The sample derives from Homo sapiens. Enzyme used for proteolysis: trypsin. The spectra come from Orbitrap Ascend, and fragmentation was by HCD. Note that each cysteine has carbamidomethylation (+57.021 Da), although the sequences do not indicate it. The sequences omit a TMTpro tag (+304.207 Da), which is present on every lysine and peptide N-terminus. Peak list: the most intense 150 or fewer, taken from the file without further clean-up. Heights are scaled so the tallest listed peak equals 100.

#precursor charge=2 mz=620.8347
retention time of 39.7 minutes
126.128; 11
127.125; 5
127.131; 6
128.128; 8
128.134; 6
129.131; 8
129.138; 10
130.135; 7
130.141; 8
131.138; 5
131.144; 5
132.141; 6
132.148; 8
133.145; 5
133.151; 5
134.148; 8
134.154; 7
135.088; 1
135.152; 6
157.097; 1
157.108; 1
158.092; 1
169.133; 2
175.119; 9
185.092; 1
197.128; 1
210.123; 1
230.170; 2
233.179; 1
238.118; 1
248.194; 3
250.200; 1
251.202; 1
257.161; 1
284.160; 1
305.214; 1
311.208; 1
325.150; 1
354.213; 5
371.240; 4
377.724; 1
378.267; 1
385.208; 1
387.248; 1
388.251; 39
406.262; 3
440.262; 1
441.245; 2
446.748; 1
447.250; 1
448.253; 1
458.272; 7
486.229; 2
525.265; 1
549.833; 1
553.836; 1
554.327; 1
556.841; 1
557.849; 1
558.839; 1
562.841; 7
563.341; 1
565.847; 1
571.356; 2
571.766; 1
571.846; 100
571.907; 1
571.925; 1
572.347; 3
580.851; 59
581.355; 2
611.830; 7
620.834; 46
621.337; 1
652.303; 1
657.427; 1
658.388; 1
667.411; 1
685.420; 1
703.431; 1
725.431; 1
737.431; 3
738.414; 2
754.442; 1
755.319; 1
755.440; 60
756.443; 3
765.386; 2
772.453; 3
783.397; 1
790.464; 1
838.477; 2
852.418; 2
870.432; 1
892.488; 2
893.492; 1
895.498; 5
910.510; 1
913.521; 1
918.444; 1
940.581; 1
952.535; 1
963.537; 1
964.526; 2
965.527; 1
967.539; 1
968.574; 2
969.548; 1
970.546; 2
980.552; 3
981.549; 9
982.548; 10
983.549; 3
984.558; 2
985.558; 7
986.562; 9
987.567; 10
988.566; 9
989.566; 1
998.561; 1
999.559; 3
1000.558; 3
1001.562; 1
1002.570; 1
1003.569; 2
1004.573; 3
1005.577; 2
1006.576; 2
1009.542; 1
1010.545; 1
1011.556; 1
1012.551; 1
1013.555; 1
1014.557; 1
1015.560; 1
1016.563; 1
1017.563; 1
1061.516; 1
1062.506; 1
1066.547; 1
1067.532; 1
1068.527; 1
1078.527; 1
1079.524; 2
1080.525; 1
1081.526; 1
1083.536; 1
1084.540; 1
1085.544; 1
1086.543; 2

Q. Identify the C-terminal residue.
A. It is arginine (R).

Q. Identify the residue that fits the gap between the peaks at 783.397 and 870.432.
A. The residue mass of serine (S) is 87.032, which matches the gap of 87.035.

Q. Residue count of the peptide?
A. 8 residues.

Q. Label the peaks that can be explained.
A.
* 175.119 = y1 +R
* 371.240 = y3 +PV
* 458.272 = y4 +S
* 571.356 = y5 +I
* 658.388 = y6 +S
* 755.440 = y7 +P
* 486.229 = b1 +T[+79.9663]
* 783.397 = b4 +PSI
* 870.432 = b5 +S
* 1066.547 = b7 +PV
* 157.108 = y1-H2O
* 158.092 = y1-NH3
* 257.161 = y2-NH3
* 354.213 = y3-NH3
* 440.262 = y4-H2O
* 441.245 = y4-NH3
* 554.327 = y5-NH3
* 737.431 = y7-H2O
* 738.414 = y7-NH3
* 652.303 = b3-H2O
* 685.420 = b4-H3PO4
* 765.386 = b4-H2O
* 772.453 = b5-H3PO4
* 852.418 = b5-H2O
* 968.574 = b7-H3PO4
* 571.846 = precursor-H3PO4²⁺
* 611.830 = precursor-H2O²⁺
* 620.834 = precursor²⁺
* 157.097 = int. PS-CO
* 169.133 = int. PV-CO
* 185.092 = int. PS
* 197.128 = int. PV
* 284.160 = int. SPV
* 385.208 = int. PSIS
* 305.214 = cleaved tag
* 126.128 = tag reporter
* 127.125 = tag reporter
* 127.131 = tag reporter
* 128.128 = tag reporter
* 128.134 = tag reporter
* 129.131 = tag reporter
* 129.138 = tag reporter
* 130.135 = tag reporter
* 130.141 = tag reporter
* 131.138 = tag reporter
* 131.144 = tag reporter
* 132.141 = tag reporter
* 132.148 = tag reporter
* 133.145 = tag reporter
* 133.151 = tag reporter
* 134.148 = tag reporter
* 134.154 = tag reporter
* 135.152 = tag reporter
* 572.347 = precursor-H3PO4²⁺ 13C
* 621.337 = precursor²⁺ 13C
* 756.443 = y7 13C

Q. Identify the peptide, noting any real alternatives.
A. T[+79.9663]PSISPVR
How sure: 99%
Other possibilities: none

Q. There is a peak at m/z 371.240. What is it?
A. m/z 371.240 is identified as y3, representing the last 3 residues (PVR), charge 1+.

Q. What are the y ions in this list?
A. y1, y3, y4, y5, y6 and y7.

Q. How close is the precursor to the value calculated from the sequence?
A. By calculation the m/z is 620.8347, which means an error of 0.0 ppm.